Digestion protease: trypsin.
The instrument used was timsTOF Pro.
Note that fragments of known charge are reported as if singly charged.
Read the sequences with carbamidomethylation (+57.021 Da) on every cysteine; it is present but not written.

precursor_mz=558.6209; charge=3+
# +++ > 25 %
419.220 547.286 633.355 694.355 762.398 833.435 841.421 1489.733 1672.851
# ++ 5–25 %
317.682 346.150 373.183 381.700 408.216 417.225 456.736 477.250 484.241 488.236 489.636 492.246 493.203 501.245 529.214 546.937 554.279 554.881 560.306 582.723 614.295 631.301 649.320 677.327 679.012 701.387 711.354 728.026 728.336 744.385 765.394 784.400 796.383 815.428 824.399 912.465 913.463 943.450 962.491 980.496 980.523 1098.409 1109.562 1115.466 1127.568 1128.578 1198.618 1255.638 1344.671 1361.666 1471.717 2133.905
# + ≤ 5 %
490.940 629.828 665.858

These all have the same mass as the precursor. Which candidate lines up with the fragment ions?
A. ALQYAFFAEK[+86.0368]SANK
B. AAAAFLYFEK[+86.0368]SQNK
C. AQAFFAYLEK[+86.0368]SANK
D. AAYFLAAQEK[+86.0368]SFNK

Candidate A: ALQYAFFAEK[+86.0368]SANK.

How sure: 90%
Peak assignments: 373.18 y6-NH3++ | 381.70 y6++ | 408.22 y7-H2O++ | 417.23 y7++ | 419.22 y4 | 547.29 b5 | 633.36 y5 | 677.33 b6-NH3 | 694.36 b6 | 744.39 y6-H2O | 762.40 y6 | 815.43 y7-H2O | 824.40 b7-NH3 | 833.44 y7 | 841.42 b7 | 912.47 b8 | 913.46 b8 M+1 | 962.49 y8-H2O | 980.50 y8 | 1109.56 y9-H2O | 1127.57 y9 | 1128.58 y9 M+1 | 1198.62 y10 | 1255.64 b10 | 1361.67 y11 | 1471.72 y12-H2O | 1489.73 y12